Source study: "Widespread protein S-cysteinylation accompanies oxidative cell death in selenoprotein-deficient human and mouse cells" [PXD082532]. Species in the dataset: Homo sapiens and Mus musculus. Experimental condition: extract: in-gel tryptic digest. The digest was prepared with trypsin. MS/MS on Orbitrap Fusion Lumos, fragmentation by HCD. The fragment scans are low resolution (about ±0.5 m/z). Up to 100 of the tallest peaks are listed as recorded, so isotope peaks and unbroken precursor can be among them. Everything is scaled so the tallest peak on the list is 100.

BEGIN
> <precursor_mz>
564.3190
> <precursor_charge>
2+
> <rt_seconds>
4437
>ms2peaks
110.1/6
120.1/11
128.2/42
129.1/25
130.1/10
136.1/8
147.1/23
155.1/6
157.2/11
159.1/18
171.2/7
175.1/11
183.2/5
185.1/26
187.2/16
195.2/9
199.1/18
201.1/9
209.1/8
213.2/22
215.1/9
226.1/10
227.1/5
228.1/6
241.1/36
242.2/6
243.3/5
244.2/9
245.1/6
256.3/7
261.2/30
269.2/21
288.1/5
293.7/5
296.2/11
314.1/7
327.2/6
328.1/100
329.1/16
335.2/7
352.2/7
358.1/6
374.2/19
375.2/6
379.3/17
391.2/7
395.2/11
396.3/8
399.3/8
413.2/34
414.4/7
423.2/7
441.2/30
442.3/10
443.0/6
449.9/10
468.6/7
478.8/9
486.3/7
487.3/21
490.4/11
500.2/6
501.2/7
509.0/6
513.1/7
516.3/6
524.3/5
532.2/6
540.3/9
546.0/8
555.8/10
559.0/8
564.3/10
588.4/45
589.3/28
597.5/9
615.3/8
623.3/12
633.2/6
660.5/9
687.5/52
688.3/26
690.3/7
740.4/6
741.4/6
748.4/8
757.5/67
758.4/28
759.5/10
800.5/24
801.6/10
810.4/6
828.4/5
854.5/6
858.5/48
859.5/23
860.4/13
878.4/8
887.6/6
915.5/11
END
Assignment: [+26.0157]-EGDIVTLINK (high)
Mods: an acetaldehyde adduct on the N-terminus
Calculated mass: 1126.6234 Da
Precursor mass error: +0.1 ppm
Cleavages seen: 8 of 9
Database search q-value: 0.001
Order not fixed by the main ion series: E1-G2
Ion assignments:
147.1  y1
261.2  y2
374.2  y3
487.3  y4
588.4  y5
687.5  y6
800.5  y7
915.5  y8
213.2  b2
328.1  b3
441.2  b4
540.3  b5
244.2  y2-NH3
195.2  b2-H2O
423.2  b4-H2O
623.3  b6-H2O
128.2  a1
185.1  a2
413.2  a4
375.2  y3 iso1
442.3  b4 iso1
688.3  y6 iso1
801.6  y7 iso1